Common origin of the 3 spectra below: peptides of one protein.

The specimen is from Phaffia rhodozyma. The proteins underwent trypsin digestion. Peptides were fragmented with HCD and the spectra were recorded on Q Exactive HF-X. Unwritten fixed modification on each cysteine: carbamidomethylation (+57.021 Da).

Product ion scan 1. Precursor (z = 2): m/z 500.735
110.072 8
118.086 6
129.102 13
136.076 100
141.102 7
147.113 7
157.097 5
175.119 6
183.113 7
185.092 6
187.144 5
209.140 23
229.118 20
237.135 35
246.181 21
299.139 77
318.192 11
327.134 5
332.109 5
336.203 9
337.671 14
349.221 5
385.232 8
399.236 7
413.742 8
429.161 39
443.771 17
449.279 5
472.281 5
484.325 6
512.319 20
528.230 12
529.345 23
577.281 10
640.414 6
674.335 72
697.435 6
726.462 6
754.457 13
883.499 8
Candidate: YYPSEDVK
Est. probability: 0.98
Close rivals: n/a
Peak annotations:
imm(Y): 136.08
a2: 299.14
y6: 674.34
PSED internal: 429.16
y2: 246.18
y6++: 337.67
y1-H2O: 129.10
PSEDV internal: 528.23
y5: 577.28
y1: 147.11
PS internal: 185.09
b2: 327.13
PS-CO internal: 157.10
SED internal: 332.11

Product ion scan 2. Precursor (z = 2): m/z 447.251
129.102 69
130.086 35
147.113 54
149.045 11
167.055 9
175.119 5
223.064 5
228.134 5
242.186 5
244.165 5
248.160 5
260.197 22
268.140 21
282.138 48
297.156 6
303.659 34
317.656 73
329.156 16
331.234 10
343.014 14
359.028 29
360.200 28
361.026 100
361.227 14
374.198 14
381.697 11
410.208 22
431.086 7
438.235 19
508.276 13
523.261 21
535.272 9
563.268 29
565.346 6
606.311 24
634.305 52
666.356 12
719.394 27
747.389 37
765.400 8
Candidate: GDRPHALK
Est. probability: 0.99
Close rivals: n/a
Peak annotations:
b6++: 317.66
y1-H2O: 129.10
y1: 147.11
b6: 634.31
b5++: 282.14
b7: 747.39
y1-NH3: 130.09
b5: 563.27
a7: 719.39
a6: 606.31
y2: 260.20
b3: 329.16
y6++: 361.23
b7++: 374.20
y3: 331.23
a5: 535.27
y5: 565.35
y2-H2O: 242.19

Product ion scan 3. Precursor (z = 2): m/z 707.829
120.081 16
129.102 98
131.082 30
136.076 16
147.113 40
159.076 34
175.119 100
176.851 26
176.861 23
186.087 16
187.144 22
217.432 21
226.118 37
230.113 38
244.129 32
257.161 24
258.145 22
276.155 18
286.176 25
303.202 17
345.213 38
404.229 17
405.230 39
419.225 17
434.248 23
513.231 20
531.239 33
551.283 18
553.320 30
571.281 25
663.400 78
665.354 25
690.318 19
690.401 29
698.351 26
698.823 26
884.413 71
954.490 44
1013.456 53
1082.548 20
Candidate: SADKEGEFFQEK
Est. probability: 0.99
Close rivals: n/a
Peak annotations:
y1-H2O: 129.10
y7: 884.41
y8: 1013.46
y1: 147.11
b2: 159.08
b5: 531.24
a2: 131.08
y5: 698.35
precursor-H2O++: 698.82
y9++: 571.28
y2-H2O: 258.15
b5-H2O: 513.23
y2: 276.16
y4: 551.28
imm(F): 120.08

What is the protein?
Histone acetyltransferase SAGA, TRRAP/TRA1 component, PI-3 kinase superfamily (A0A0F7SLU9).